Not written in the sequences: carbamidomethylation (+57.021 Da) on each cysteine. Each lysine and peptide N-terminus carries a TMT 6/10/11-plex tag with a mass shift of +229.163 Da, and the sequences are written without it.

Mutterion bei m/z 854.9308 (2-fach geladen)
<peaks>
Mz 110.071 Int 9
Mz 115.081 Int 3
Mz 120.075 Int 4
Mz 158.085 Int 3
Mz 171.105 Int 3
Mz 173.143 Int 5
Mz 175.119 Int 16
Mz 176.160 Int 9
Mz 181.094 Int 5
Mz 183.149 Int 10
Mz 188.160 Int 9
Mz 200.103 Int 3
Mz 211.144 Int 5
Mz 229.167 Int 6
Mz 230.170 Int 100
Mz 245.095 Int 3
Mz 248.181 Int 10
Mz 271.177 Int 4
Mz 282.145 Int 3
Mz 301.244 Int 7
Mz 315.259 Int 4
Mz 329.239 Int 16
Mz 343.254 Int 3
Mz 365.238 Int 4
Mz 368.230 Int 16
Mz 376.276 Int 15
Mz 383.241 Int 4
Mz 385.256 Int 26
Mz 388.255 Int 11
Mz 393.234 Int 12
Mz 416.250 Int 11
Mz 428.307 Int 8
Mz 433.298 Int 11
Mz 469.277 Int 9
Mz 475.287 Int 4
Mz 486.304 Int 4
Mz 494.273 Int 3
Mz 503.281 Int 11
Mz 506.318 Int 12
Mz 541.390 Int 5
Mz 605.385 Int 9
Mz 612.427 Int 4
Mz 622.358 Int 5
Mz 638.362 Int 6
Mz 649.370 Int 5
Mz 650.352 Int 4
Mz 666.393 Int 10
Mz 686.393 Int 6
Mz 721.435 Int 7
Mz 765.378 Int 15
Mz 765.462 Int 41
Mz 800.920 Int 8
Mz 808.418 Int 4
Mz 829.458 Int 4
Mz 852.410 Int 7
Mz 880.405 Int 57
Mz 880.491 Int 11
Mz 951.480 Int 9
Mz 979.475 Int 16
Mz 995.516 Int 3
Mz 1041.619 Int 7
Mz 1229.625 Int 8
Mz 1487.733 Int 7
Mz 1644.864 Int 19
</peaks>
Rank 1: WSFDDVPM(ox)TPLR
Probability correct: 99%
Mods: oxidation on M8; Chemical formula: C75[13C]4H118N17[15N]O22S; Calculated monoisotopic mass: 1707.8493 Da; Error: -1.3 ppm; Share of listed intensity explained: 59%; Bonds covered: 9 of 11; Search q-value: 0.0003; Species: Homo sapiens; Observed mass: 1707.847 Da; Stretches of unproven order: P7-M8, P10-L11
Ions assigned: 175.12: y1; 230.17: cleaved tag; 271.18: y2-NH3; 368.23: y3-NH3; 385.26: y3; 388.26: a1; 416.25: b1; 469.28: y4-NH3; 475.29: a2; 486.30: y4; 503.28: b2; 622.36: a3; 650.35: b3; 666.39: y6-CH4SO; 765.38: b4; 765.46: y7-CH4SO; 829.46: y7; 852.41: a5; 880.41: b5; 880.49: y8-CH4SO; 951.48: a6; 979.48: b6; 995.52: y9-CH4SO; 1229.63: y11-CH4SO

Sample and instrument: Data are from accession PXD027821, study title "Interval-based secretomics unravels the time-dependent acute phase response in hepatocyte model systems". The biological source of the sample is Homo sapiens. The sample: material: secretome (cell culture supernatant). Cleavage enzyme: trypsin. Spectra were acquired on Q Exactive.